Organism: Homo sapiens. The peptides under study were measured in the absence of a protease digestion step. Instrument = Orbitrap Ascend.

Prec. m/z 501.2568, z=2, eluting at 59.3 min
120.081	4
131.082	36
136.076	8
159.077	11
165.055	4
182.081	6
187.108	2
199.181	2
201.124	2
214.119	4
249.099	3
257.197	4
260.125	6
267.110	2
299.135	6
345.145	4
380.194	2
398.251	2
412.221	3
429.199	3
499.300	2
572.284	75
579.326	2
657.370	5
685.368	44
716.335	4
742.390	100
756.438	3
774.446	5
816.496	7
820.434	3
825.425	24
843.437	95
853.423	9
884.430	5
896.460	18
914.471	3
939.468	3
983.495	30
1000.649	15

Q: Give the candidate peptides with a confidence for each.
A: SATGLARYY - very high

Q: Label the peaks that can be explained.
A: 131.08: a2+, 136.08: imm(Y), 159.08: b2+, 182.08: y1+, 260.13: b3+, 299.14: b4-H2O+, 345.15: y2+, 398.25: int GLAR, 412.22: b5-H2O+, 572.28: y4+, 657.37: b7+, 685.37: y5+, 742.39: y6+, 820.43: b8+, 825.43: y7-H2O+, 843.44: y7+, 896.46: y8-H2O+, 914.47: y8+

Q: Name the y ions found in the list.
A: y1, y2, y4, y5, y6, y7 and y8.

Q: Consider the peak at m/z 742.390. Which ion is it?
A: m/z 742.390 is labelled y6+, which refers to the last 6 residues (GLARYY), charge 1+.

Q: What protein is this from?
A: Voltage-dependent calcium channel subunit alpha-2/delta-1 (CACNA2D1, P54289), residues 210 to 218.

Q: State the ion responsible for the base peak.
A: m/z 742.390 is labelled y6+, which refers to the last 6 residues (GLARYY), charge 1+.